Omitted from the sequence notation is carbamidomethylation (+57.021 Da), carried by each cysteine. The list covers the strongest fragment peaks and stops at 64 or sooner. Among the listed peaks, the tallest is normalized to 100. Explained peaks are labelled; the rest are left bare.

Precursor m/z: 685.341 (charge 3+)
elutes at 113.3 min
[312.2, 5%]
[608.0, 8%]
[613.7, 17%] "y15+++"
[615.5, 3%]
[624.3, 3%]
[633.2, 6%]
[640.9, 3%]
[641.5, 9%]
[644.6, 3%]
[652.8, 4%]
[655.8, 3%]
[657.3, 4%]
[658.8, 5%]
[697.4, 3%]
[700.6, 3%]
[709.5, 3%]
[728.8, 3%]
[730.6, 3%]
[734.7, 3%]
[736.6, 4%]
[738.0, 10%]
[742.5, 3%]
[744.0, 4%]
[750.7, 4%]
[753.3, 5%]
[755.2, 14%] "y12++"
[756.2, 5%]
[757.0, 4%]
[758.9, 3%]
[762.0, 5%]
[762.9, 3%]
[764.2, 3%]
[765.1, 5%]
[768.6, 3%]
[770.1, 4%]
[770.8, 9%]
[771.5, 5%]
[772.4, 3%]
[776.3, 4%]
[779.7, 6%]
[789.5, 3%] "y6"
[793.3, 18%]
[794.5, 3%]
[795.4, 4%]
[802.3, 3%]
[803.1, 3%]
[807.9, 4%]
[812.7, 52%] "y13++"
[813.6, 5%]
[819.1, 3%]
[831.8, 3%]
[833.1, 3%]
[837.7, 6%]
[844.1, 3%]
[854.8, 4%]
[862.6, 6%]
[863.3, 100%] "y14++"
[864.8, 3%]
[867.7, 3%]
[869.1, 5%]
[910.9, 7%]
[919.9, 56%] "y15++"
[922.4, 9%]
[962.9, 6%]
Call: DTLTDDELNFTKEMILR, 99%
Modified residues: none; Monoisotopic mass: 2053.0038 Da; Matched intensity: 47%; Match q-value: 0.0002; Protein match: Septin homolog spn1 (spn1, O36023); Organism: Schizosaccharomyces pombe

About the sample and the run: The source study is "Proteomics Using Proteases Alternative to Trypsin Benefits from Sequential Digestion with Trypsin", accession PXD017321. Sample: Schizosaccharomyces pombe OY26. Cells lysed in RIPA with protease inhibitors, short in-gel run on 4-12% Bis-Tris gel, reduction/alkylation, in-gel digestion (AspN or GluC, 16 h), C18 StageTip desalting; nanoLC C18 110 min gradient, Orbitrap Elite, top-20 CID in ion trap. Conditions of this sample: strain: oy26; material: whole cell lysate; extract: in-gel digest with AspN. The protein sample was treated with Asp-N for digestion. Acquisition: CID on LTQ Orbitrap Elite. MS2 resolution: low (0.5 m/z tolerance).